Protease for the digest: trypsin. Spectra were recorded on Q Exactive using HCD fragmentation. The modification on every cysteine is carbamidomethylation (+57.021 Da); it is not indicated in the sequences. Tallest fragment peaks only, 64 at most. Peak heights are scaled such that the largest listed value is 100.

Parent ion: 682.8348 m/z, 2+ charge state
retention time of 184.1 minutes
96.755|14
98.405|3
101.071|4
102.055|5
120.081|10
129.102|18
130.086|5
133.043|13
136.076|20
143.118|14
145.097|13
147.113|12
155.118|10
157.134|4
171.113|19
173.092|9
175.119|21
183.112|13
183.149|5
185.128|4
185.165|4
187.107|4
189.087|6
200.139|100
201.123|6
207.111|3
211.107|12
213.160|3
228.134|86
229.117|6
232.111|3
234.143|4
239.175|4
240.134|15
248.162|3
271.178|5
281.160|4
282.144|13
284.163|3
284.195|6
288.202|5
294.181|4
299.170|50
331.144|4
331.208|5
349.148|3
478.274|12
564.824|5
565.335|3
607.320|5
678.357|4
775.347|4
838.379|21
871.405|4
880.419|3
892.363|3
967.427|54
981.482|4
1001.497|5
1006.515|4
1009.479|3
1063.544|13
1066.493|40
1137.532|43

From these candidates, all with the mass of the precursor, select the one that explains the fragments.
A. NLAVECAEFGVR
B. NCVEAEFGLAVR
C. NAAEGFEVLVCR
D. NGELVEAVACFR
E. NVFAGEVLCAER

Selected: A, NLAVECAEFGVR. b and y ions matched: 11 for A, 1 for B, 1 for C, 1 for D and 1 for E.

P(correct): 0.99
Ions assigned: a2+ 200.139 | b2+ 228.134 | y8+ 967.427 | b3+ 299.170 | y10+ 1137.532 | y9+ 1066.493 | y7+ 838.379 | y1+ 175.119 | AV internal 171.113 | AV-CO internal 143.118 | imm. C(cam) 133.043 | b3-NH3+ 282.144 | b2-NH3+ 211.107 | y4+ 478.274 | imm. F 120.081 | VE internal 229.117 | VE-CO internal 201.123 | LAV internal 284.195 | y3+ 331.208 | y5+ 607.320 | imm. E 102.055 | a3+ 271.178 | y6+ 678.357 | LA-CO internal 157.134 | LA internal 185.128 | b3-H2O+ 281.160